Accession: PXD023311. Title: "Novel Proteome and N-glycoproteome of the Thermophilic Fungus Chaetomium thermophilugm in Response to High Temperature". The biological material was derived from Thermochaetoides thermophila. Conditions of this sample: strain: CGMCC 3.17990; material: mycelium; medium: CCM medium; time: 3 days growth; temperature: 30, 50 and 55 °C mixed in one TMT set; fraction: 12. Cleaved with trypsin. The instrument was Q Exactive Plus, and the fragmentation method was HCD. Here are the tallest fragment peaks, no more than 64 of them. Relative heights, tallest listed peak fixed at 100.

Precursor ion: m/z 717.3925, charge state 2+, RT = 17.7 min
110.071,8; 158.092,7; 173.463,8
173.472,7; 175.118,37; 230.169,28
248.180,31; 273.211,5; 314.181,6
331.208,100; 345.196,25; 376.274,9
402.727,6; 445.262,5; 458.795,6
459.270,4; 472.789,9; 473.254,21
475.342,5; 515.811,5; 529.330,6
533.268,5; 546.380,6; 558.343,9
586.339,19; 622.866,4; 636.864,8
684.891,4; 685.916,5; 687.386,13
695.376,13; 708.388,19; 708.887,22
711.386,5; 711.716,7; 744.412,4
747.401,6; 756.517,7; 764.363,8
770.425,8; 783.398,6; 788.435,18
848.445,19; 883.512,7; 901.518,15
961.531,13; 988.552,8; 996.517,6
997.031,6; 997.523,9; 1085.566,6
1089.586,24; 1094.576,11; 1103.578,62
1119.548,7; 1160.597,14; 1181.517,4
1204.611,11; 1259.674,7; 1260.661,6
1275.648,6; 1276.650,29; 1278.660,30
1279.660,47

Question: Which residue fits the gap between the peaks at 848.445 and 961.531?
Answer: With a residue mass of 113.084, leucine or isoleucine (L/I) matches the gap of 113.086.

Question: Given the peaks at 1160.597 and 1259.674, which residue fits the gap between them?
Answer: Measured gap 99.077 versus residue mass 99.068: a match to valine (V).

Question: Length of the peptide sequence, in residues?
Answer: 11 residues long.

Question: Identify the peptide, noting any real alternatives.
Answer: (+229.16)-DQITTLSN(+0.98)GVR
Posterior probability: 0.99

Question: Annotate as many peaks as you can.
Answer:
  158.092 y1-NH3
  175.118 y1
  230.169 cleaved tag
  314.181 y3-NH3
  331.208 y3
  345.196 b1
  445.262 a2
  473.254 b2
  533.268 y5
  558.343 a3
  586.339 b3
  687.386 b4
  708.388 prec-H2O^2+
  708.887 prec-H2O^2+ isotope
  747.401 y7
  770.425 b5-H2O
  788.435 b5
  848.445 y8
  883.512 b6-H2O
  901.518 b6
  961.531 y9
  988.552 b7
  1085.566 b8-H2O
  1089.586 y10
  1103.578 b8
  1160.597 b9
  1259.674 b10